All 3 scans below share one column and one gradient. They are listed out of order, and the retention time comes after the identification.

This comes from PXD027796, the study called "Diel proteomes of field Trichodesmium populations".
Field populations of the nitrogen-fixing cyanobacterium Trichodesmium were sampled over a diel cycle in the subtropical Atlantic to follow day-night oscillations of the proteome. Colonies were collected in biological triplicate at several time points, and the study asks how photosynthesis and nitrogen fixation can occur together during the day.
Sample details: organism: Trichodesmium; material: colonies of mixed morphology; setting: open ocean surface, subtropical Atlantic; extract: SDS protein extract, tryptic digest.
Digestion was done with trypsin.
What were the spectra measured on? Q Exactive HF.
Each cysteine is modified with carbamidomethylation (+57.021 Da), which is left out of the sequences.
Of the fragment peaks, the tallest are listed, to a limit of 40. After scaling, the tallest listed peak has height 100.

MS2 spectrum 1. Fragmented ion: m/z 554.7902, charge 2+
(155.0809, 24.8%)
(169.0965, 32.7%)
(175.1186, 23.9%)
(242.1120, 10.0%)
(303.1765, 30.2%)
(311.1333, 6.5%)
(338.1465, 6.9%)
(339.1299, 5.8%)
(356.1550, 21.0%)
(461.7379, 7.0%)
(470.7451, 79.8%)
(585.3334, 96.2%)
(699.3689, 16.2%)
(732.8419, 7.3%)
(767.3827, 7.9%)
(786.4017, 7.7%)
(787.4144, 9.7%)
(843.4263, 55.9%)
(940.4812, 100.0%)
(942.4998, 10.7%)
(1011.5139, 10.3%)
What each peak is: y1+ +R 175.1186 | y5+ 585.3334 | y6+ +N 699.3689 | y7+ +S 786.4017 | y8+ +G 843.4263 | y9+ +P 940.4812 | y9++ 470.7451 | y10+ +A 1011.5139 | b2+ +PA 169.0965 | y9-H2O++ 461.7379 | b9-H2O+ 787.4144 | int PG 155.0809 | int PGS 242.1120 | int PGSN 356.1550
Candidate sequences:
- PAPGSNPALER - 0.99
Elution time: 45.2 minutes

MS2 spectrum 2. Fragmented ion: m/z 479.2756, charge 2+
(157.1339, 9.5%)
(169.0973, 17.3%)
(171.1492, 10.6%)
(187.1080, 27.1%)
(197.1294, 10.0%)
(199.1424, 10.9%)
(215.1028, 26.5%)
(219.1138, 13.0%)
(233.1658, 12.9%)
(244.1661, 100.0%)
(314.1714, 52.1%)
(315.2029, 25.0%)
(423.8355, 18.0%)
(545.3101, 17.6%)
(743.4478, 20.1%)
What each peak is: y2+ +PK 244.1661 | y3+ +A 315.2029 | y5+ +MV 545.3101 | y7+ +VV 743.4478 | b2+ +VD 215.1028 | b3+ +V 314.1714 | a2+ 187.1080 | int AP 169.0973 | int VV-CO 171.1492 | int VV 199.1424
Candidate sequences:
- VDVVMVAPK - 0.99
Elution time: 88.1 minutes

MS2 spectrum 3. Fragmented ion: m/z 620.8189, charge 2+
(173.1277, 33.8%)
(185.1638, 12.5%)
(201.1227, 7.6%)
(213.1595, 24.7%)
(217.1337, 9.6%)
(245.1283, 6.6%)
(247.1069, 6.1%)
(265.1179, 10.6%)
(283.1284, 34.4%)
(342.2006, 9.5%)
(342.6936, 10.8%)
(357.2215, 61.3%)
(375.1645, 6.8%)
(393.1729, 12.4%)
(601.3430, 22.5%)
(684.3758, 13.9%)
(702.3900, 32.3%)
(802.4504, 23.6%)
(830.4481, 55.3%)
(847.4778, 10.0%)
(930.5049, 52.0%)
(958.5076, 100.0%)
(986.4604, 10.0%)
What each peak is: y2+ +YT 283.1284 | b2+ +TV 201.1227 | b3+ +R 357.2215 | b5+ +PF 601.3430 | b6+ +T 702.3900 | b7+ +Q 830.4481 | b8+ +Q 958.5076 | y2-H2O+ 265.1179 | y3-H2O+ 393.1729 | b6-H2O+ 684.3758 | b6-H2O++ 342.6936 | a2+ 173.1277 | a7+ 802.4504 | int PF-CO 217.1337 | int PF 245.1283
Candidate sequences:
- TVRPFTQQYT - 0.99
Elution time: 84.0 minutes